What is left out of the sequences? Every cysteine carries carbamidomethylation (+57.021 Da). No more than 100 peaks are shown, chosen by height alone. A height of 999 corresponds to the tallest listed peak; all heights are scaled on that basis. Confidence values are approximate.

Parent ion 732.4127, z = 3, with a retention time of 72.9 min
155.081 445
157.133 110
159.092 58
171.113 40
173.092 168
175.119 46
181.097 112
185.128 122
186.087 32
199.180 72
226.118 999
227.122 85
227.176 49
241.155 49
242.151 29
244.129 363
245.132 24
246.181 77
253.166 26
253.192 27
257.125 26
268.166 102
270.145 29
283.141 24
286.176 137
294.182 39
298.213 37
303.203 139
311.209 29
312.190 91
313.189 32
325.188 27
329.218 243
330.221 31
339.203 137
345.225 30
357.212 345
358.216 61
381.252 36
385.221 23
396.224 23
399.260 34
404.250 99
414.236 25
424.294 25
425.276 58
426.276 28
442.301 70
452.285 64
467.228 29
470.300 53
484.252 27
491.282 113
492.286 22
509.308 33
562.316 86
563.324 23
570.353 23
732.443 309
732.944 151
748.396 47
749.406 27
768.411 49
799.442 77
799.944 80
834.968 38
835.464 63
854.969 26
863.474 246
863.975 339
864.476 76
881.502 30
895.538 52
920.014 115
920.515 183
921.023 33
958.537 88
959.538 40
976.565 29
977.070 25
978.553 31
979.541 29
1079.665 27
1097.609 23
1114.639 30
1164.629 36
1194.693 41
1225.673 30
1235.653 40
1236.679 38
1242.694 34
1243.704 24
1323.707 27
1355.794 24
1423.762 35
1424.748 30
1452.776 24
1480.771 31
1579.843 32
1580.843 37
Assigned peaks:
ion	m/z
b3-H2O	226.118
b2-H2O	155.081
b3	244.129
b4	357.212
y17 2+ isotope	863.975
y17 2+	863.474
a4	329.218
y18 2+ isotope	920.515
b2	173.092
y3	303.203
y3-NH3	286.176
b4-H2O	339.203
internal-AL	185.128
y18 2+	920.014
y5	491.282
internal-AL-CO	157.133
y4	404.250
y9	958.537
y6	562.316
b3-H2O isotope	227.122
y15 2+ isotope	799.944
y15 2+	799.442
y2	246.181
y17 2+ 2nd isotope	864.476
internal-LL-CO	199.180
a5	442.301
b5-H2O	452.285
y16 2+ isotope	835.464
b4 isotope	358.216
immonium W	159.092
b5	470.300
internal-LL	227.176
y7	748.396
y9 isotope	959.538
internal-LG	171.113
y16 2+	834.968
y15-NH3	1580.843
internal-ALL	298.213
internal-TALL	399.260
y11	1242.694
y18 2+ 2nd isotope	921.023
b6-H2O	509.308
internal-AN	186.087
a4 isotope	330.221
y10	1114.639
y11-NH3	1225.673
y19 2+	976.565
internal-LQ	242.151
y7 isotope	749.406
internal-GAGA	257.125
y17-NH3 2+	854.969
y19 2+ isotope	977.070
y12	1355.794
b3 isotope	245.132
y11 isotope	1243.704
y6 isotope	563.324
y10-NH3	1097.609
y5 isotope	492.286
Candidates:
1. ATALLGAGANLQRPLWASTGVK [99%]
Modifications: none | Share of listed intensity explained: 76% | Backbone bonds with an ion: 16 of 21 | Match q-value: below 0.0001 | Observed mass: 2194.216 Da | Order not shown by the fragments: A1-T2, G8-N10, P14-L15, V21-K22

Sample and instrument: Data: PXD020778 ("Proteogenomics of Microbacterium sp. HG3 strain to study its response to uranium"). Biological source: Microbacterium sp. Experimental condition: strain: HG3. The digestion used trypsin. MS used: Q Exactive HF.